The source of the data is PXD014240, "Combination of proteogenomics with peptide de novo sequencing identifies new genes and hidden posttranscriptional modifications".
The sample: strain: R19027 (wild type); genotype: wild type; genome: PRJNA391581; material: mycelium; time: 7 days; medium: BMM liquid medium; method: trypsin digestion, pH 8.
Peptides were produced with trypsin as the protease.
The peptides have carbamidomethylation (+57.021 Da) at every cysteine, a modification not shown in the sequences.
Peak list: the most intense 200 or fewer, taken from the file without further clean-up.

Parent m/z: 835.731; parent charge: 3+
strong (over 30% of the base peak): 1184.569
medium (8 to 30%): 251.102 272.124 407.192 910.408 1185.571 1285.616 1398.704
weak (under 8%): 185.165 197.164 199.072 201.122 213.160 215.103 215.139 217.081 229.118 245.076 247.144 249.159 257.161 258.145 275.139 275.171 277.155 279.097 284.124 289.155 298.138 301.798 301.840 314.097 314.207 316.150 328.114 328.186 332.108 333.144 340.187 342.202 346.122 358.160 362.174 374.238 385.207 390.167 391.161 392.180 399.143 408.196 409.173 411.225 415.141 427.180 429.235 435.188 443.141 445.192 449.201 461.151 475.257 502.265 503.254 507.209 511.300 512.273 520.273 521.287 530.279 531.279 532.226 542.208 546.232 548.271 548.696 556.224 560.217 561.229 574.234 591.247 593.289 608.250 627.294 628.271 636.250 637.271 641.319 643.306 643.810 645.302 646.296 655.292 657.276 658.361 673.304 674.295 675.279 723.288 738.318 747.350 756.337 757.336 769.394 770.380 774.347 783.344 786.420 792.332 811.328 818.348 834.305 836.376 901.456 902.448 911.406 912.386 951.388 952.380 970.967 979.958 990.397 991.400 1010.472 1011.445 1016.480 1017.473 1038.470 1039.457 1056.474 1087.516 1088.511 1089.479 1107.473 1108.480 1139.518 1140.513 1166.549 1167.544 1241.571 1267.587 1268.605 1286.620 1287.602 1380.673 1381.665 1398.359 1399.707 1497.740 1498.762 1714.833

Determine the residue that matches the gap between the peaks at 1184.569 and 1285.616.
Gap of 101.047 observed, consistent with residue mass 101.048 for threonine (T).

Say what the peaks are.
* 185.17 = internal VL-CO
* 199.07 = internal ES-H2O
* 201.12 = internal ID-CO
* 213.16 = internal VL
* 215.10 = internal VD
* 215.14 = internal LT
* 217.08 = internal ES
* 229.12 = internal ID
* 245.08 = internal DE
* 249.16 = internal YI-CO
* 251.10 = internal DY-CO
* 257.16 = y(2)-H2O
* 258.15 = y(2)-NH3
* 272.12 = b(3)
* 275.17 = y(2)
* 277.16 = internal YI
* 279.10 = internal DY
* 284.12 = internal PAD
* 298.14 = internal SEV-H2O
* 314.10 = internal DES-H2O
* 314.21 = internal VLT
* 316.15 = internal SEV
* 328.11 = internal ESE-H2O
* 332.11 = internal DES
* 342.20 = internal EVL
* 346.12 = internal ESE
* 358.16 = internal IDE
* 374.24 = y(3)
* 385.21 = y(6)-NH3^2
* 391.16 = internal DQF
* 392.18 = internal DYI
* 407.19 = a(4)
* 408.20 = a(4) 13C
* 429.24 = internal SEVL
* 435.19 = b(4)
* 445.19 = internal IDES
* 461.15 = internal DESE
* 507.21 = internal DYID
* 511.30 = y(4)
* 520.27 = a(5)
* 548.27 = b(5)
* 643.31 = y(11)^2
* 658.36 = y(5)
* 769.39 = y(6)-NH3
* 786.42 = y(6)
* 792.33 = b(7)
* 901.46 = y(7)
* 990.40 = b(9)-H2O
* 991.40 = b(9)-H2O 13C
* 1016.48 = y(8)
* 1087.52 = y(9)
* 1088.51 = y(9) 13C
* 1089.48 = b(10)-H2O
* 1107.47 = b(10)
* 1108.48 = b(10) 13C
* 1166.55 = y(10)-H2O
* 1167.54 = y(10)-H2O 13C
* 1184.57 = y(10)
* 1185.57 = y(10) 13C
* 1267.59 = y(11)-H2O
* 1268.61 = y(11)-NH3
* 1285.62 = y(11)
* 1286.62 = y(11) 13C
* 1380.67 = y(12)-H2O
* 1381.67 = y(12)-NH3
* 1398.70 = y(12)
* 1399.71 = y(12) 13C

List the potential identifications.
GVDYIDESEVLTPADDQFHVQK
Assignment confidence: confident

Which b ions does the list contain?
b3, b4, b5, b7 and b10.

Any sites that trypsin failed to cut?
The peptide contains none.

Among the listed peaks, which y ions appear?
y2, y3, y4, y5, y6, y7, y8, y9, y10, y11 and y12.